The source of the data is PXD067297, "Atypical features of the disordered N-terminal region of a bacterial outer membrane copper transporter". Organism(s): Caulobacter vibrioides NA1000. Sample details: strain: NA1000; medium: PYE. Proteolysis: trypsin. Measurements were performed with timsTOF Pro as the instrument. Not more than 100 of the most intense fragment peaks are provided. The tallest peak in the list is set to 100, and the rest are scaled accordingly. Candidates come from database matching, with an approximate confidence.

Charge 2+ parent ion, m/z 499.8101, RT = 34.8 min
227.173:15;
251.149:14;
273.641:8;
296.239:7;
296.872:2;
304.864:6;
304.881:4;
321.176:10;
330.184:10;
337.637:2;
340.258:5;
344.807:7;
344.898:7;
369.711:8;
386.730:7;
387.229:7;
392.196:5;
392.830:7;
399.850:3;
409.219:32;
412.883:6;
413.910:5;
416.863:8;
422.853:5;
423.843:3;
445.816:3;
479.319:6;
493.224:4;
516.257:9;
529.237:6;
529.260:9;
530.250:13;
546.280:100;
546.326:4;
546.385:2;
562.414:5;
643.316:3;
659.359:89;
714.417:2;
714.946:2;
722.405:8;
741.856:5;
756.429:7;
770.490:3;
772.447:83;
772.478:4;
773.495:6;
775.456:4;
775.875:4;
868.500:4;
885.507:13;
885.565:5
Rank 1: LLLIHSFR
Estimated confidence: probable, 95%
Modifications: none
Chemical formula: C48H79N13O10
Error: -1.6 ppm
Intensity explained: 66%
Bond coverage: 4 of 7
Protein: GT1-family glycosyltransferase (CCNA_00469, A0A0H3C3T2)
Species: Caulobacter vibrioides
Observed mass: 997.606 Da
Order not fixed by the main ion series: S6-R8
Identified fragments: 227.17 = b2 | 251.15 = internal IH | 273.64 = y4++ | 321.18 = y5-H2O++ | 330.18 = y5++ | 340.26 = b3 | 386.73 = y6++ | 392.20 = y3-NH3 | 409.22 = y3 | 529.26 = y4-NH3 | 546.28 = y4 | 659.36 = y5 | 772.45 = y6 | 868.50 = y7-NH3